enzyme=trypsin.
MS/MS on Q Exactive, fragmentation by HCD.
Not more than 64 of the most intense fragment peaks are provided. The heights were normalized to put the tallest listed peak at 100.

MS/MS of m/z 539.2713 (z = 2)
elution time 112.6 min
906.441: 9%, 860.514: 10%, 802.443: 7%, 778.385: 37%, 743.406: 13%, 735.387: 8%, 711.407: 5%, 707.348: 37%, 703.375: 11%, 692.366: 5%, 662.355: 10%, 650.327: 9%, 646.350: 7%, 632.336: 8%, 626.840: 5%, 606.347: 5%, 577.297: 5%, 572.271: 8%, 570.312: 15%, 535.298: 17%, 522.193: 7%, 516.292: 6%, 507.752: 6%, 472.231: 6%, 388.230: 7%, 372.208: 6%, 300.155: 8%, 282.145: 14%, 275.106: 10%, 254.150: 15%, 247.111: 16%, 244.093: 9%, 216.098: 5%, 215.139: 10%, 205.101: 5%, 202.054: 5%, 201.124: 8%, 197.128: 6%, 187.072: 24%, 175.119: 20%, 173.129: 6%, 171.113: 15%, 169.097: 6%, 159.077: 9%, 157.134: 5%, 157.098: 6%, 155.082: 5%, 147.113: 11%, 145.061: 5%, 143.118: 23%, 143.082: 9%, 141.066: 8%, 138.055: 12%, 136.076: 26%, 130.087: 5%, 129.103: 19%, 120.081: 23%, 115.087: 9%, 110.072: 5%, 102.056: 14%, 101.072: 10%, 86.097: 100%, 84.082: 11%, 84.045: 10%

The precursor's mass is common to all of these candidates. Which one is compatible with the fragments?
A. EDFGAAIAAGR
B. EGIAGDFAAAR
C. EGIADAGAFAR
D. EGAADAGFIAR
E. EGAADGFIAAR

Final answer: B, EGIAGDFAAAR. In terms of matched b and y ions, the counts are 1 for A, 8 for B, 5 for C, 2 for D and 2 for E.

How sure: 0.99
Peak annotations:
| m/z | ion |
|---|---|
| 84.045 | imm(E-H2O) |
| 86.097 | imm(L/I) |
| 102.056 | a1 |
| 115.087 | int(AA-CO) |
| 120.081 | imm(F) |
| 143.082 | int(AA) |
| 143.118 | int(GI-CO) |
| 159.077 | a2 |
| 171.113 | int(GI) |
| 175.119 | y1 |
| 187.072 | b2 |
| 244.093 | int(AGD) |
| 282.145 | b3-H2O |
| 300.155 | b3 |
| 388.230 | y4 |
| 535.298 | y5 |
| 650.327 | y6 |
| 707.348 | y7 |
| 778.385 | y8 |